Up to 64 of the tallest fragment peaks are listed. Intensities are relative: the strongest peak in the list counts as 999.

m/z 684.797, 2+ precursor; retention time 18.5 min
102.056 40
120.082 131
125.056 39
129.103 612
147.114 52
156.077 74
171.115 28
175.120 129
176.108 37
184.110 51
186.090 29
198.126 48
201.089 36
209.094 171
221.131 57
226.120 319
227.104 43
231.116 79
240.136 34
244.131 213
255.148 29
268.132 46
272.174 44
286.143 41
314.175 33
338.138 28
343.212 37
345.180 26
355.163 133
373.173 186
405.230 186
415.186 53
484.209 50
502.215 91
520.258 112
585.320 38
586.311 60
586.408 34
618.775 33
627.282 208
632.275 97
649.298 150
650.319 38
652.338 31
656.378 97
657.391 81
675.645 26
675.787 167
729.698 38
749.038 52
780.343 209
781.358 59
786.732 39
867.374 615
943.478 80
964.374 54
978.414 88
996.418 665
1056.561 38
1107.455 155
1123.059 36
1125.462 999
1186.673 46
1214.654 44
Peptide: DKEESMEDMVR
Probability: 99%
PTMs: none
Molecular formula: C53H89N15O23S2
Monoisotopic mass: 1367.5697 Da
Share of listed intensity explained: 66%
Bond coverage: 9 of 10
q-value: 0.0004
Protein match: Uncharacterized protein, MTH1187 family (SAMN02745219_03178, A0A1M6LKZ8)
Order taken from the database: M9-V10
Ion assignments:
175.120 → y1
405.230 → y3
520.258 → y4
649.298 → y5
780.343 → y6
867.374 → y7
996.418 → y8
1125.462 → y9
627.282 → y10++
244.131 → b2
373.173 → b3
502.215 → b4
632.275 → y5-NH3
978.414 → y8-H2O
1107.455 → y9-H2O
618.775 → y10-NH3++
226.120 → b2-H2O
227.104 → b2-NH3
355.163 → b3-H2O
484.209 → b4-H2O
345.180 → a3
675.787 → prec-H2O++
231.116 → int. MV
102.056 → imm. E

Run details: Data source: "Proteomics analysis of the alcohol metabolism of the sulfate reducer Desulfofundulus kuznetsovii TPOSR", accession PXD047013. Organism(s): Desulfofundulus sp. TPOSR. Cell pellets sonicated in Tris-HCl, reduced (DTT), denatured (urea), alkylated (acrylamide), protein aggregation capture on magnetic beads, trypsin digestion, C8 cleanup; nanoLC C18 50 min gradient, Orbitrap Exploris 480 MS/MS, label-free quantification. Protein cleavage by trypsin. Instrument: Orbitrap Exploris 480; fragmentation: HCD.